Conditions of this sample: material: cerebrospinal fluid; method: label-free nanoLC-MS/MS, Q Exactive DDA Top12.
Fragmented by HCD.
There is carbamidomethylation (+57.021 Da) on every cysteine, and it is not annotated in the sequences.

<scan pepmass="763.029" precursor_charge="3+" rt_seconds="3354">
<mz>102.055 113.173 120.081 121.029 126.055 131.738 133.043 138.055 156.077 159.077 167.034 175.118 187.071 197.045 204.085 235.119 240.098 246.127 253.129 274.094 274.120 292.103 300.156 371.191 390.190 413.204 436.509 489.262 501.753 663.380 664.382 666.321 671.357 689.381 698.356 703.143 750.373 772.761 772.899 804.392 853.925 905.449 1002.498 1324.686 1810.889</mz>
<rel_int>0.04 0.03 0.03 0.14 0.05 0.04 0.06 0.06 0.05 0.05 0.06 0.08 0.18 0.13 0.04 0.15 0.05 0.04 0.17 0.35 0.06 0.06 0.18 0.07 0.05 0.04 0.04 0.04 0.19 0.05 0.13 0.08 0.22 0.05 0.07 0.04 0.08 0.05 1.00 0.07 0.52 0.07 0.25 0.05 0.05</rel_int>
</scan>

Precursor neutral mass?
It comes to 2286.065 Da, via (m/z − 1.00728) × 3.

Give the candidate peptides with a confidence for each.
DALAQQLCEQGAPTDVTVHPH
Confidence in the match: almost certain, 99%

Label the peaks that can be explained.
  102.06 imm E
  133.04 imm C(cam)
  156.08 y1
  159.08 a2
  187.07 b2
  235.12 y2-H2O
  253.13 y2
  300.16 b3
  371.19 b4
  390.19 y3
  413.20 int. PTDV
  489.26 y4
  501.75 y9 2+
  671.36 y6-H2O
  689.38 y6
  804.39 y7
  905.45 y8
  1002.50 y9

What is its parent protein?
Reelin (RELN, P78509), residues 171 to 191.

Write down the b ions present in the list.
b2, b3 and b4.